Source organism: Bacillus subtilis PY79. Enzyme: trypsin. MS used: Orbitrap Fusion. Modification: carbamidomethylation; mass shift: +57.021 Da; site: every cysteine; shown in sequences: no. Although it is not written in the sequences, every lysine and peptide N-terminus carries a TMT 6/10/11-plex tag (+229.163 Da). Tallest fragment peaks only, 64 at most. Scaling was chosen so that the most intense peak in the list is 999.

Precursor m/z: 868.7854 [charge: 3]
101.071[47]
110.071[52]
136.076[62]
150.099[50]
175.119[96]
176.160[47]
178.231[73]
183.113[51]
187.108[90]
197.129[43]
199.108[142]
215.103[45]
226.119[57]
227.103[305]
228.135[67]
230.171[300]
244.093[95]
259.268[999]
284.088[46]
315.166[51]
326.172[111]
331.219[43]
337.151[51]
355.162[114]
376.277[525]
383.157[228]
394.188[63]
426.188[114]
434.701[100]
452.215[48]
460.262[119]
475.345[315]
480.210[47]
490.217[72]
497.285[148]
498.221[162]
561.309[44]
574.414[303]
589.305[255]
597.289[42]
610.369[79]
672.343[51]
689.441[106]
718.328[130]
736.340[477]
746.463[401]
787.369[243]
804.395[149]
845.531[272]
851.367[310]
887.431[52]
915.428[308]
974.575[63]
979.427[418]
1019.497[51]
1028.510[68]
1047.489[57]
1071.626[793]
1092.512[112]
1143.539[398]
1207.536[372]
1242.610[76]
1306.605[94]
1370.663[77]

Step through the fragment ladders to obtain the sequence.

Neutral precursor mass: 2603.334 Da, from m/z 868.7854 at charge 3+.

For the y series, read from the C-terminus and start from water plus a proton (19.018):
y1 376.277: +357.259 = K(+229.16)
y2 475.345: +99.068 = V
y3 574.414: +99.069 = V
y4 689.441: +115.027 = D
y5 746.463: +57.022 = G
y6 845.531: +99.068 = V
y7 974.575: +129.044 = E
y8 1071.626: +97.051 = P
What remains between the final y ion and the whole peptide (MH+)? 1532.72 = a stretch that the mass alone does not identify

Reading from the N-terminal end, the b series starts at a proton (1.007):
b1 331.219: +330.212 = T with the terminal +229.16
b2 460.262: +129.043 = E
b3 589.305: +129.043 = E
b4 736.340: +147.035 = M(+15.99)
b5 851.367: +115.027 = maybe D
b6 979.427: +128.060 = Q
b7 1092.512: +113.085 = L/I
b8 1207.536: +115.024 = D
b9 1306.605: +99.069 = V

Across the two ladders, b 1306.605 to the complement of y 1071.626: 227.12 = a gap that fits L/I + N, or Q + V (order open)

So far the sequence reads TEEM(ox){115.027}QLDV{227.12}PEVGDVVK, with masses in place of the unread parts. Leu and Ile weigh the same, so both are written L.

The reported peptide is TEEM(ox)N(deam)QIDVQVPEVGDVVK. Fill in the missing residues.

Gap 115.027 -> N(deam) (115.027)
Gap 227.12 -> QV (227.127)
The peptide's calculated mass is 2603.341 Da.

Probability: 99%
Ion assignments: 376.277 = y1, 475.345 = y2, 574.414 = y3, 689.441 = y4, 746.463 = y5, 845.531 = y6, 974.575 = y7, 1071.626 = y8, 331.219 = b1, 460.262 = b2, 589.305 = b3, 736.340 = b4, 851.367 = b5, 979.427 = b6, 1092.512 = b7, 1207.536 = b8, 1306.605 = b9, 672.343 = b4-CH4SO, 718.328 = b4-H2O, 787.369 = b5-CH4SO, 915.428 = b6-CH4SO, 1028.510 = b7-CH4SO, 1143.539 = b8-CH4SO, 1242.610 = b9-CH4SO, 1370.663 = b10-CH4SO, 561.309 = a3, 187.108 = int(DV-CO), 197.129 = int(VP), 199.108 = int(PE-CO), 215.103 = int(DV), 227.103 = int(PE), 228.135 = int(VQ), 244.093 = int(N(deam)Q), 326.172 = int(VPE), 498.221 = int(PEVGD), 597.289 = int(PEVGDV), 101.071 = immonium Q, 230.171 = whole tag